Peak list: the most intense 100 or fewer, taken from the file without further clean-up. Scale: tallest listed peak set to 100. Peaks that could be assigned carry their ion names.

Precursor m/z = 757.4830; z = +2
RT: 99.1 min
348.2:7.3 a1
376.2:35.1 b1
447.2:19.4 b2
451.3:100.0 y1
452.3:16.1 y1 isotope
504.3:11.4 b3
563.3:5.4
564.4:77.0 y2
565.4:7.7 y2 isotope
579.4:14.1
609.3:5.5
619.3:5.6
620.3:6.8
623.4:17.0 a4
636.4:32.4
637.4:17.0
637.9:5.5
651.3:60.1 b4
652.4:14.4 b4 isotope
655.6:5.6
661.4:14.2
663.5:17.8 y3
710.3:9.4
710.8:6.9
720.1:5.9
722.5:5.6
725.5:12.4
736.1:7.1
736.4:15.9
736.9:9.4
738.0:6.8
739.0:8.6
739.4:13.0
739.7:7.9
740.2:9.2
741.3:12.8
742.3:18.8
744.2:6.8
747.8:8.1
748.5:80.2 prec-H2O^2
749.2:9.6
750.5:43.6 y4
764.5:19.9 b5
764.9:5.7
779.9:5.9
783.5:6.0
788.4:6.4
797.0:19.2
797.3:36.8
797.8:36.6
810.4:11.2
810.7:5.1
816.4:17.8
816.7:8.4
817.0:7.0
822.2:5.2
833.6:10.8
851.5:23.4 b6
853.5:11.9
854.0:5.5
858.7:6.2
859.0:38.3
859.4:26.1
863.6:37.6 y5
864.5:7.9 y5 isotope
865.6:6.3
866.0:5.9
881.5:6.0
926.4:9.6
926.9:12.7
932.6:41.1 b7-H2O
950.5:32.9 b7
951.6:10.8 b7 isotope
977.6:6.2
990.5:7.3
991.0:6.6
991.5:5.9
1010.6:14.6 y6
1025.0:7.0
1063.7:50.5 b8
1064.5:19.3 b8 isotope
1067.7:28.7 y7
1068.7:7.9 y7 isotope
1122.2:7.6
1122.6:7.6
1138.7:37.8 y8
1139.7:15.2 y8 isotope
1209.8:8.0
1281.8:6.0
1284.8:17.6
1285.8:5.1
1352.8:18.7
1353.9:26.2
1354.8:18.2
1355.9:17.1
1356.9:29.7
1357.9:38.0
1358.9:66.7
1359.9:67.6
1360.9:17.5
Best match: [TMTpro]-AAGFISVLK[TMTpro] - 99%
Modifications: a TMTpro tag on the N-terminus and a TMTpro tag on K9 | Chemical formula: C59[13C]14H122N12[15N]4O17 | Precursor error: -0.7 ppm | Backbone bonds with an ion: 8 of 8 | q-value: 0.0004 | Protein match: Solute carrier family 2, facilitated glucose transporter member 5 (SLC2A5, P22732) | Protein's organism: Homo sapiens | Residues whose order the peaks leave open: none

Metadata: The sample is from Homo sapiens. The sample: strain: Ramos; material: cells; extract: streptavidin enrichment of probe-labelled proteins (protein-directed ABPP); method: TMT multiplex, MS3, Orbitrap; multiplexed conditions: DMSO or competitors FWG-1A, FWG-1B, FWG-2A, FWG-2B (50 µM, 3 h) followed by alkyne probes FWG-3A, FWG-3B, FWG-4A, FWG-4B (10 µM, 1 h); fraction: 01. Proteins were proteolysed with trypsin. Fragmentation mode: CID. Fragments were measured at unit resolution, so match them within 0.5 m/z.